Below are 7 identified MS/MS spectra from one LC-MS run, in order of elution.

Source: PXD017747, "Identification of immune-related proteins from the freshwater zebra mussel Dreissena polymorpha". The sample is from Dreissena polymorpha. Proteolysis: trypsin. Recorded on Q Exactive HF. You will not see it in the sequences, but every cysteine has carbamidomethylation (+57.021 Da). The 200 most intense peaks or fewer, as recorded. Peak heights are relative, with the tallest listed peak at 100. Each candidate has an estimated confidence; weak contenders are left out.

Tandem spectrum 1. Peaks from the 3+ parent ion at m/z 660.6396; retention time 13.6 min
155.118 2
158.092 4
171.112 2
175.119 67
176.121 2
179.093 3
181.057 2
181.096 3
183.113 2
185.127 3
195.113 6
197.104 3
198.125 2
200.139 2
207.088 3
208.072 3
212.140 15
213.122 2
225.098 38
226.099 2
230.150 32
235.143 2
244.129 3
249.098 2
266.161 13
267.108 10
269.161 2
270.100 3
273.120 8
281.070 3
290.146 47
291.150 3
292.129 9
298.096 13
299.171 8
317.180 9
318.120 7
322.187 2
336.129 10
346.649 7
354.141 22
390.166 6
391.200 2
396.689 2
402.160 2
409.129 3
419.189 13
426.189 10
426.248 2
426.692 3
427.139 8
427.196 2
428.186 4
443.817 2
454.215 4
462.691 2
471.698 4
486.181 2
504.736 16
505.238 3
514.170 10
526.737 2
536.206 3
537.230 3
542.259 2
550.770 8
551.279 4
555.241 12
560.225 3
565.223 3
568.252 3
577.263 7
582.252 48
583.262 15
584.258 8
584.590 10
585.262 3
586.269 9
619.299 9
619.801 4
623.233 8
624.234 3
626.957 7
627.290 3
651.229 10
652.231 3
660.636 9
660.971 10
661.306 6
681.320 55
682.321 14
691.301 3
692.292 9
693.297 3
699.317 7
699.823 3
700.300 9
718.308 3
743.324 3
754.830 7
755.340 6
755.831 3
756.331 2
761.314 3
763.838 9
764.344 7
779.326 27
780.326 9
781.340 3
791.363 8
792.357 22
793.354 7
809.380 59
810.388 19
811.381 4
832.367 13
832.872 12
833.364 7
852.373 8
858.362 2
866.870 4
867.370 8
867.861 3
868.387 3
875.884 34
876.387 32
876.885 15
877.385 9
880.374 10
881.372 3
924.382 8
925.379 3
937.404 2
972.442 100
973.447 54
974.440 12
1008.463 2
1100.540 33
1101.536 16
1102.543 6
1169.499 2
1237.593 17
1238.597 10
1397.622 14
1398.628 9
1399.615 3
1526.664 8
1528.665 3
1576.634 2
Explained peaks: 175.119 is y1 +R, 290.146 is y2 +D, 419.189 is y3 +E, 582.252 is y4 +Y, 681.320 is y5 +V, 809.380 is y6 +Q, 972.442 is y7 +Y, 1100.540 is y8 +K, 550.770 is y8(2+), 1237.593 is y9 +H, 619.299 is y9(2+), 1397.622 is y10 +C, 699.317 is y10(2+), 1526.664 is y11 +E, 763.838 is y11(2+), 832.367 is y12(2+) +H, 875.884 is y13(2+) +S, 584.258 is y13(3+), 626.957 is y14(3+) +K, 230.150 is b2 +TK, 317.180 is b3 +S, 880.374 is b7, 1008.463 is b8 +K, 504.736 is b8(2+), 586.269 is b9(2+) +Y, 158.092 is y1-NH3, 273.120 is y2-NH3, 402.160 is y3-NH3, 565.223 is y4-NH3, 791.363 is y6-H2O, 792.357 is y6-NH3, 542.259 is y8-NH3(2+), 754.830 is y11-H2O(2+), 867.370 is y13-NH3(2+), 212.140 is b2-H2O, 213.122 is b2-NH3, 299.171 is b3-H2O, 577.263 is b9-H2O(2+), 852.373 is a7, 660.636 is prec(3+), 197.104 is SH-CO internal, 207.088 is SH-H2O internal, 225.098 is SH internal, 249.098 is HE-H2O internal, 266.161 is HK internal, 267.108 is HE internal, 270.100 is CH-CO internal, 292.129 is YQ internal, 298.096 is CH internal, 336.129 is SHE-H2O internal, 354.141 is SHE internal, 391.200 is YQV internal, 409.129 is HEC-H2O internal, 426.189 is CHK internal, 427.139 is HEC internal, 514.170 is SHEC internal, 176.121 is y1 iso1, 226.099 is SH internal iso1, 291.150 is y2 iso1, 505.238 is b8(2+) iso1, 584.590 is y13(3+) iso1, 619.801 is y9(2+) iso1, 627.290 is y14(3+) iso1, 660.971 is prec(3+) iso1, 661.306 is prec(3+) iso2, 682.321 is y5 iso1, 699.823 is y10(2+) iso1, 764.344 is y11(2+) iso1, 793.354 is y6-NH3 iso1, 810.388 is y6 iso1, 832.872 is y12(2+) iso1, 876.387 is y13(2+) iso1, 876.885 is y13(2+) iso2, 877.385 is y13(2+) iso3, 881.372 is b7 iso1, 973.447 is y7 iso1, 1101.536 is y8 iso1, 1102.543 is y8 iso2, 1238.597 is y9 iso1, 1398.628 is y10 iso1
Rank 1: TKSHECHKYQVYEDR - 99%
Organism: Dreissena polymorpha
Residues whose order the peaks leave open: none

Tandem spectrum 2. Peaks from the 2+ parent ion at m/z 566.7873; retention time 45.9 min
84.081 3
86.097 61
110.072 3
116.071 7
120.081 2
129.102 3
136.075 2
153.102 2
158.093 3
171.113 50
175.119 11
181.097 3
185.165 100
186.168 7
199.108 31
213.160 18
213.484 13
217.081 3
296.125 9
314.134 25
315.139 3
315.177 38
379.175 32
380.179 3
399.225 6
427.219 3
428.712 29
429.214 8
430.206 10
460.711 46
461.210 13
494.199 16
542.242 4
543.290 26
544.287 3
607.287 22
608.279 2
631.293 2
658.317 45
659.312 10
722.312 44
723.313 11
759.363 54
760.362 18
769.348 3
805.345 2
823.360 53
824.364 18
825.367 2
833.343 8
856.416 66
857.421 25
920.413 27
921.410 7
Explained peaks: 175.119 is y1 +R, 379.175 is y3 +GM(+15.99), 494.199 is y4 +D, 607.287 is y5 +L, 722.312 is y6 +D, 823.360 is y7 +T, 920.413 is y8 +P, 460.711 is y8(2+), 213.160 is b2 +LV, 158.093 is y1-NH3, 315.177 is y3-CH4SO, 430.206 is y4-CH4SO, 543.290 is y5-CH4SO, 658.317 is y6-CH4SO, 759.363 is y7-CH4SO, 805.345 is y7-H2O, 856.416 is y8-CH4SO, 428.712 is y8-CH4SO(2+), 185.165 is a2, 171.113 is PT-CO internal, 181.097 is PT-H2O internal, 199.108 is PT internal, 217.081 is TD internal, 296.125 is PTD-H2O internal, 314.134 is PTD internal, 427.219 is PTDL internal, 542.242 is PTDLD internal, 86.097 is immonium L/I, 186.168 is a2 iso1, 315.139 is PTD internal iso1, 380.179 is y3 iso1, 429.214 is y8-CH4SO(2+) iso1, 461.210 is y8(2+) iso1, 723.313 is y6 iso1, 760.362 is y7-CH4SO iso1, 824.364 is y7 iso1, 825.367 is y7 iso2, 857.421 is y8-CH4SO iso1, 921.410 is y8 iso1
Rank 1: LVPTDLDGM(+15.99)R - 99%
Organism: Dreissena polymorpha
Residues whose order the peaks leave open: L1-V2, G8-M9

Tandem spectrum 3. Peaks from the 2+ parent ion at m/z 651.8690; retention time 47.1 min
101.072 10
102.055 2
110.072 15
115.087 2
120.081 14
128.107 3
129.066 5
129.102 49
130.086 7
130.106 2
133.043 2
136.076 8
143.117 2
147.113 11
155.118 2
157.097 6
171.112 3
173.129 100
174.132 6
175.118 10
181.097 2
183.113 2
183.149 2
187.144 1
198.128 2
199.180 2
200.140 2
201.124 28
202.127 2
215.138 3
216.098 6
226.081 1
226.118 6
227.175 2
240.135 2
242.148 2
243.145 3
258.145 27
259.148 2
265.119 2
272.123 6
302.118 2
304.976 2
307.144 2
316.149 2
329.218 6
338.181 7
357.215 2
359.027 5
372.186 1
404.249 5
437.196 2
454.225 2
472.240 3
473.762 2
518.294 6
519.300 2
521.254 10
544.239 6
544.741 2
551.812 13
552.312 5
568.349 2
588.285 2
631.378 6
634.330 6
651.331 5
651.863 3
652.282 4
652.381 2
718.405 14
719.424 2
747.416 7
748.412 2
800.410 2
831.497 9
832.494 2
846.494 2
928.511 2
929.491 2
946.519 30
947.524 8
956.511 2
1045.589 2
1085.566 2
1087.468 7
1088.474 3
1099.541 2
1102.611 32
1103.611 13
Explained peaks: 147.113 is y1 +K, 404.249 is y3 +KE, 518.294 is y4 +N, 631.378 is y5 +L, 718.405 is y6 +S, 831.497 is y7 +L, 946.519 is y8 +D, 473.762 is y8(2+), 1045.589 is y9 +V, 1102.611 is y10 +G, 551.812 is y10(2+), 201.124 is b2 +SI, 258.145 is b3 +G, 357.215 is b4 +V, 472.240 is b5 +D, 129.102 is y1-H2O, 130.086 is y1-NH3, 928.511 is y8-H2O, 929.491 is y8-NH3, 183.113 is b2-H2O, 240.135 is b3-H2O, 454.225 is b5-H2O, 173.129 is a2, 329.218 is a4, 651.863 is prec(2+), 143.117 is IG-CO internal, 157.097 is GV internal, 171.112 is IG internal, 243.145 is NK internal, 272.123 is GVD internal, 316.149 is DLS internal, 372.186 is NKE internal, 102.055 is immonium E, 130.106 is y1-H2O iso1, 174.132 is a2 iso1, 202.127 is b2 iso1, 259.148 is b3 iso1, 519.300 is y4 iso1, 552.312 is y10(2+) iso1, 832.494 is y7 iso1, 947.524 is y8 iso1, 1103.611 is y10 iso1
Rank 1: SIGVDLSLNKEK - 99%
Organism: Dreissena polymorpha
Residues whose order the peaks leave open: S1-I2, K10-E11

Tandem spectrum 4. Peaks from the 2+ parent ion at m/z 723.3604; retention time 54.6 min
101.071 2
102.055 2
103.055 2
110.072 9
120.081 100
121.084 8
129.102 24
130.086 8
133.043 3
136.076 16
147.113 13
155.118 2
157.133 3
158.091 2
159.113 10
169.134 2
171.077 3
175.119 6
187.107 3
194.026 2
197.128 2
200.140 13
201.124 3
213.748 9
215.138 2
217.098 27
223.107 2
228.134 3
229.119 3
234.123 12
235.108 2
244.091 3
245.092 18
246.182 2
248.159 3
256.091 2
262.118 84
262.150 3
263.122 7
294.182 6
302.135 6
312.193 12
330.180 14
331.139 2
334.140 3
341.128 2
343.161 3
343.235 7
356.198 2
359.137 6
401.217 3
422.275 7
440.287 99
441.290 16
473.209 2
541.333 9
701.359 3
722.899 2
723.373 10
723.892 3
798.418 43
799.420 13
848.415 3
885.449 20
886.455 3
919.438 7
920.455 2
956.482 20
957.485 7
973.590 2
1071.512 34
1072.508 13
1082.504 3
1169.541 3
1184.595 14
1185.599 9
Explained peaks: 147.113 is y1 +K, 246.182 is y2 +V, 343.235 is y3 +P, 440.287 is y4 +P, 541.333 is y5 +T, 701.359 is y6 +C, 798.418 is y7 +P, 885.449 is y8 +S, 956.482 is y9 +A, 1071.512 is y10 +D, 1184.595 is y11 +I, 262.118 is b2 +FN, 129.102 is y1-H2O, 130.086 is y1-NH3, 422.275 is y4-H2O, 245.092 is b2-NH3, 234.123 is a2, 169.134 is PV-CO internal, 197.128 is PV internal, 200.140 is NI-CO internal, 201.124 is ID-CO internal, 228.134 is NI internal, 229.119 is ID internal, 294.182 is PPV internal, 341.128 is PCT-H2O internal, 343.161 is NID internal, 359.137 is PCT internal, 120.081 is immonium F, 133.043 is immonium C(cam), 121.084 is immonium F iso1, 263.122 is b2 iso1, 441.290 is y4 iso1, 799.420 is y7 iso1, 886.455 is y8 iso1, 957.485 is y9 iso1, 1072.508 is y10 iso1, 1185.599 is y11 iso1
Rank 1: FNIDASPCTPPVK - 99%
Organism: Dreissena polymorpha
Residues whose order the peaks leave open: F1-N2

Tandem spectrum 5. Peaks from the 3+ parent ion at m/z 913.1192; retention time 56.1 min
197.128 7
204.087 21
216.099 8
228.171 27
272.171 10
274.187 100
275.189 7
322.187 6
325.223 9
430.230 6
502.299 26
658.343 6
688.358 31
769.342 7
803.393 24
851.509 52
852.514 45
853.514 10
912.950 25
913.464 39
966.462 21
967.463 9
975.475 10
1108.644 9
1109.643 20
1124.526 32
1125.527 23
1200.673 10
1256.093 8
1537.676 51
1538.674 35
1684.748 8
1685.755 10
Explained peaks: 274.187 is y2 +VR, 502.299 is y4 +LD, 688.358 is y6 +AD, 803.393 is y7 +D, 966.462 is y8 +Y, 1124.526 is y10 +GT, 1537.676 is y14, 769.342 is y14(2+), 1684.748 is y15 +F, 228.171 is b2 +VK, 430.230 is b4 +SD, 658.343 is b6 +VE, 1200.673 is b11, 197.128 is PV internal, 325.223 is PVK internal, 275.189 is y2 iso1, 967.463 is y8 iso1, 1125.527 is y10 iso1, 1538.674 is y14 iso1, 1685.755 is y15 iso1
Rank 1: VKSDVEPVKAFPSNDGTYDADLDVR - 90%
Organism: Dreissena polymorpha
Residues whose order the peaks leave open: V1-K2, S3-D4, V5-E6, P7-A10, P12-D15, G16-T17, A20-D21, L22-D23, V24-R25

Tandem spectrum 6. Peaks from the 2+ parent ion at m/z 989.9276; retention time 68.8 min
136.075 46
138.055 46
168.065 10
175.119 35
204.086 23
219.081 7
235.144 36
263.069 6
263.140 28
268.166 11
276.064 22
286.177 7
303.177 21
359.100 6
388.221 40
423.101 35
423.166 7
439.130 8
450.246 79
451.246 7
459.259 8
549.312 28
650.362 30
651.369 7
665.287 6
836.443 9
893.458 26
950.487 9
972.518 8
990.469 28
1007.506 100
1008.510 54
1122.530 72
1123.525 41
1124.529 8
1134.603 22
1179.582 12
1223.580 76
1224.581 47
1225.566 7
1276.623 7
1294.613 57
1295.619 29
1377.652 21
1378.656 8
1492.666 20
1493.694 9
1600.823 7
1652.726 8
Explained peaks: 175.119 is y1 +R, 303.177 is y2 +Q, 450.246 is y3 +F, 549.312 is y4 +V, 650.362 is y5 +T, 836.443 is y6 +W, 893.458 is y7 +G, 950.487 is y8 +G, 1007.506 is y9 +G, 1122.530 is y10 +D, 1223.580 is y11 +T, 1294.613 is y12 +A, 263.140 is b2 +VY, 423.166 is b3 +C, 1377.652 is y13-CH4SO, 235.144 is a2, 219.081 is M(+15.99)A internal, 263.069 is DM(+15.99) internal, 276.064 is CD internal, 423.101 is CDM(+15.99) internal, 439.130 is YCD internal, 136.075 is immonium Y, 451.246 is y3 iso1, 651.369 is y5 iso1, 1008.510 is y9 iso1, 1123.525 is y10 iso1, 1124.529 is y10 iso2, 1224.581 is y11 iso1, 1295.619 is y12 iso1, 1378.656 is y13-CH4SO iso1
Rank 1: VYCDM(+15.99)ATDGGGWTVFQR - 99%
Residues whose order the peaks leave open: V1-Y2, D4-M5

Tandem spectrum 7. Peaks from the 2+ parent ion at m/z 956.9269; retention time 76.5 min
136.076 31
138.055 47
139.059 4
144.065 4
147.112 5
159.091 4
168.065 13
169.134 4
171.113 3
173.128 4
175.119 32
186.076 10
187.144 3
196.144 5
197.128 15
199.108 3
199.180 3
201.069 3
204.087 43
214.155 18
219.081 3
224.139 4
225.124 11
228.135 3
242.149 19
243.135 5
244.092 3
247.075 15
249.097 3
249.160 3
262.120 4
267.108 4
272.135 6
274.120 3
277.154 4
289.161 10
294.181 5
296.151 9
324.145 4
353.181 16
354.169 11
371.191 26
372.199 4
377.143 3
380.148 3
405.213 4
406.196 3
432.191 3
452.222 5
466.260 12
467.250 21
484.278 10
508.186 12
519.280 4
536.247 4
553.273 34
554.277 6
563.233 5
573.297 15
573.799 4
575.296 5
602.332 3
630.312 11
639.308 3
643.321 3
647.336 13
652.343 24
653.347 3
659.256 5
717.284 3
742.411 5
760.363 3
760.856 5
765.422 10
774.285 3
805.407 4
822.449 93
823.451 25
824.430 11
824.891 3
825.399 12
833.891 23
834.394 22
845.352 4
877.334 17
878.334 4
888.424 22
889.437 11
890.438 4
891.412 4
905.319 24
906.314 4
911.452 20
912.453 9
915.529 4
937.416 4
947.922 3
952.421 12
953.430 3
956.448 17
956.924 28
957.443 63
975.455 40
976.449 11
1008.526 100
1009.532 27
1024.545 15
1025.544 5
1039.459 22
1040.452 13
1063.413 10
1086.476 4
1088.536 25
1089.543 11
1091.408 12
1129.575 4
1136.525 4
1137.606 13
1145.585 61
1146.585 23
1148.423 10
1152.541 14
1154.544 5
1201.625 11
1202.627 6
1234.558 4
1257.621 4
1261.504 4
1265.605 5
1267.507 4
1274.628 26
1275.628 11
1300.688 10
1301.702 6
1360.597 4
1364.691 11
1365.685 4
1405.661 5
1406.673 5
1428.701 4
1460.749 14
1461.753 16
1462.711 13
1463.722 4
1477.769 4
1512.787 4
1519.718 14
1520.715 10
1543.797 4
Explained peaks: 175.119 is y1 +R, 289.161 is y2 +N, 452.222 is y3 +Y, 553.273 is y4 +T, 652.343 is y5 +V, 765.422 is y6 +L, 822.449 is y7 +G, 1008.526 is y8 +W, 1145.585 is y9 +H, 573.297 is y9(2+), 1274.628 is y10 +E, 1405.661 is y11 +M, 1462.711 is y12 +G, 1519.718 is y13 +G, 760.363 is y13(2+), 833.891 is y14(2+) +F, 891.412 is y15(2+) +D, 247.075 is b2 +MD, 508.186 is b5 +FGG, 905.319 is b8 +MEH, 1091.408 is b9 +W, 1148.423 is b10 +G, 1261.504 is b11 +L, 1360.597 is b12 +V, 272.135 is y2-NH3, 536.247 is y4-NH3, 805.407 is y7-NH3, 1257.621 is y10-NH3, 824.891 is y14-H2O(2+), 219.081 is a2, 877.334 is a8, 1063.413 is a9, 947.922 is prec-H2O(2+), 956.924 is prec(2+), 171.113 is GL internal, 249.097 is EH-H2O internal, 262.120 is FGG internal, 267.108 is EH internal, 296.151 is HW-CO internal, 324.145 is HW internal, 377.143 is DFGG internal, 136.076 is immonium Y, 159.091 is immonium W, 554.277 is y4 iso1, 573.799 is y9(2+) iso1, 653.347 is y5 iso1, 823.451 is y7 iso1, 834.394 is y14(2+) iso1, 878.334 is a8 iso1, 1009.532 is y8 iso1, 1146.585 is y9 iso1, 1275.628 is y10 iso1, 1406.673 is y11 iso1, 1463.722 is y12 iso1, 1520.715 is y13 iso1
Rank 1: MDFGGMEHWGLVTYNR - 99%
Organism: Dreissena polymorpha
Residues whose order the peaks leave open: none